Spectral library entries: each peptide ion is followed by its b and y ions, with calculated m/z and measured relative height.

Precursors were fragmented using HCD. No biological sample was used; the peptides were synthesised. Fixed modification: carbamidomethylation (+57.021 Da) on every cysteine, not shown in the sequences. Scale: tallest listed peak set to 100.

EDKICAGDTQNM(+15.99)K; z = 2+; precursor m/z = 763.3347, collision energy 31
mz = 147.113, relInt = 8, ion = y1
mz = 245.077, relInt = 2, ion = b2
mz = 294.148, relInt = 14, ion = y2
mz = 373.172, relInt = 33, ion = b3
mz = 408.191, relInt = 23, ion = y3
mz = 486.256, relInt = 63, ion = b4
mz = 520.710, relInt = 2, ion = y9^2+
mz = 536.250, relInt = 6, ion = y4
mz = 559.743, relInt = 2, ion = b10^2+
mz = 616.764, relInt = 2, ion = b11^2+
mz = 637.297, relInt = 38, ion = y5
mz = 641.300, relInt = 35, ion = y11^2+
mz = 646.286, relInt = 18, ion = b5
mz = 698.813, relInt = 12, ion = y12^2+
mz = 717.324, relInt = 12, ion = b6
mz = 752.324, relInt = 8, ion = y6
mz = 809.346, relInt = 43, ion = y7
mz = 880.383, relInt = 44, ion = y8
mz = 889.372, relInt = 14, ion = b8
mz = 990.420, relInt = 3, ion = b9
mz = 1040.414, relInt = 100, ion = y9
mz = 1118.478, relInt = 4, ion = b10
mz = 1153.498, relInt = 36, ion = y10
mz = 1232.521, relInt = 4, ion = b11
mz = 1379.557, relInt = 3, ion = b12

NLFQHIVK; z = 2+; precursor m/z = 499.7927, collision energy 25
mz = 147.113, relInt = 15, ion = y1
mz = 228.134, relInt = 37, ion = b2
mz = 246.181, relInt = 10, ion = y2
mz = 312.695, relInt = 1, ion = y5^2+
mz = 320.664, relInt = 1, ion = b5^2+
mz = 359.265, relInt = 4, ion = y3
mz = 375.203, relInt = 11, ion = b3
mz = 377.206, relInt = 1, ion = b6^2+
mz = 386.229, relInt = 12, ion = y6^2+
mz = 426.740, relInt = 1, ion = b7^2+
mz = 442.771, relInt = 24, ion = y7^2+
mz = 496.324, relInt = 13, ion = y4
mz = 503.261, relInt = 1, ion = b4
mz = 624.383, relInt = 23, ion = y5
mz = 640.320, relInt = 4, ion = b5
mz = 753.404, relInt = 8, ion = b6
mz = 771.451, relInt = 100, ion = y6
mz = 852.473, relInt = 11, ion = b7
mz = 884.535, relInt = 3, ion = y7

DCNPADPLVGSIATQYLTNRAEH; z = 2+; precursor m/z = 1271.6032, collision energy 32
mz = 156.077, relInt = 33, ion = y1
mz = 276.065, relInt = 52, ion = b2
mz = 390.108, relInt = 51, ion = b3
mz = 558.198, relInt = 17, ion = b5
mz = 626.300, relInt = 14, ion = y5
mz = 673.225, relInt = 35, ion = b6
mz = 727.348, relInt = 18, ion = y6
mz = 830.426, relInt = 11, ion = y15^2+
mz = 840.432, relInt = 18, ion = y7
mz = 883.361, relInt = 22, ion = b8
mz = 935.495, relInt = 100, ion = y17^2+
mz = 982.430, relInt = 16, ion = b9
mz = 1003.496, relInt = 14, ion = y8
mz = 1077.053, relInt = 42, ion = y20^2+
mz = 1131.554, relInt = 19, ion = y9
mz = 1232.602, relInt = 22, ion = y10
mz = 1303.639, relInt = 33, ion = y11
mz = 1560.776, relInt = 19, ion = y14

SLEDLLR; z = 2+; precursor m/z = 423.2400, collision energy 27
mz = 175.119, relInt = 7, ion = y1
mz = 201.123, relInt = 22, ion = b2
mz = 258.661, relInt = 1, ion = y4^2+
mz = 288.203, relInt = 4, ion = y2
mz = 323.182, relInt = 1, ion = y5^2+
mz = 330.166, relInt = 1, ion = b3
mz = 379.724, relInt = 2, ion = y6^2+
mz = 401.287, relInt = 14, ion = y3
mz = 445.193, relInt = 1, ion = b4
mz = 516.314, relInt = 25, ion = y4
mz = 558.277, relInt = 1, ion = b5
mz = 645.357, relInt = 100, ion = y5
mz = 758.441, relInt = 2, ion = y6